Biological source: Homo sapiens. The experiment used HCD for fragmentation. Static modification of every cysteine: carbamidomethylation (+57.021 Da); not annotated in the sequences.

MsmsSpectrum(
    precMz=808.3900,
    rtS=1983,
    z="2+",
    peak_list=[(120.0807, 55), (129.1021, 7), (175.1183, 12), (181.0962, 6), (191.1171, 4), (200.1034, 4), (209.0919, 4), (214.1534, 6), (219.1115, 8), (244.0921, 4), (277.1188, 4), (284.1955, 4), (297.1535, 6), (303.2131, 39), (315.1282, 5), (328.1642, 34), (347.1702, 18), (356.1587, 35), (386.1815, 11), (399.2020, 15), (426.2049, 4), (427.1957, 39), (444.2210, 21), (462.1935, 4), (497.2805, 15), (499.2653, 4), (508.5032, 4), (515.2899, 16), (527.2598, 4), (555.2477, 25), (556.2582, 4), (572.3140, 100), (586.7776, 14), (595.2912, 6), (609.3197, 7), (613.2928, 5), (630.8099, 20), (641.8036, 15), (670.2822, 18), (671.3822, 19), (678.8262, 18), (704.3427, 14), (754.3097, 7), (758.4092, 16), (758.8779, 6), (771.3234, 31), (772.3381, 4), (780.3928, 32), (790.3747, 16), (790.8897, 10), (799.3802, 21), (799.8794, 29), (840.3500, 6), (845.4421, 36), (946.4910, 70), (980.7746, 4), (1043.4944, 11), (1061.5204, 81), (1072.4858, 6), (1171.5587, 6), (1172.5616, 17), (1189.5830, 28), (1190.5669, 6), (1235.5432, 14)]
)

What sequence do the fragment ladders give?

Neutral mass 1614.765 Da (precursor m/z 808.3900, 2+).

y series | from C-terminus | start H2O + H+ (19.018):
y2 303.2131: +284.1953 = a gap that fits K + R (order open)
y4 515.2899: +212.0768 = a gap that fits D + P (order open)
y5 572.3140: +57.0241 = G
y6 671.3822: +99.0682 = V
y7 758.4092: +87.0270 = S
y8 845.4421: +87.0329 = S
y9 946.4910: +101.0489 = T
y10 1061.5204: +115.0294 = D
y11 1189.5830: +128.0626 = Q
Gap from the last y ion to MH+: 426.19 = an unresolved gap

b fragments, read from the N-terminus, starting with one proton (1.007):
b2 209.0919: +208.0846 = a gap that fits A + H (order open)
b3 356.1587: +147.0668 = F
b4 427.1957: +71.0370 = A
b5 555.2477: +128.0520 = Q
b6 670.2822: +115.0345 = D
b7 771.3234: +101.0412 = T

So far the sequence reads [gap 208.0846]FAQDTSSVG[gap 212.0768][gap 284.1953], with masses in place of the unread parts.

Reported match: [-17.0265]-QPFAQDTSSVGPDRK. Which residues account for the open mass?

Gap 208.0846 -> [-17.0265]-QP (208.085)
Gap 212.0768 -> PD (212.080)
Gap 284.1953 -> RK (284.196)
The peptide's calculated mass is 1614.764 Da.

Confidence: 0.99
Assignments:
572.3140,y5
1061.5204,y10
946.4910,y9
120.0807,Imm-F
427.1957,b4
303.2131,y2
845.4421,y8
356.1587,b3
328.1642,a3
771.3234,b7
799.8794,prec-17(2+)
1189.5830,y11
555.2477,b5
444.2210,int(PFAQ)
799.3802,prec-18(2+)
630.8099,y12(2+)
671.3822,y6
347.1702,int(FAQ)
670.2822,b6
1172.5616,y11-17
758.4092,y7
515.2899,y4
399.2020,a4
497.2805,y4-18
704.3427,y13(2+)
586.7776,y11-17(2+)
1043.4944,y10-18
219.1115,int(FA)
129.1021,y1-18
754.3097,b7-17
181.0962,a2
595.2912,y11(2+)
1171.5587,y11-18
840.3500,b8-18
315.1282,int(AQD)
527.2598,a5
462.1935,int(FAQD)
426.2049,int(GPDR)
209.0919,b2
191.1171,int(FA-28)
200.1034,int(AQ)
244.0921,int(QD)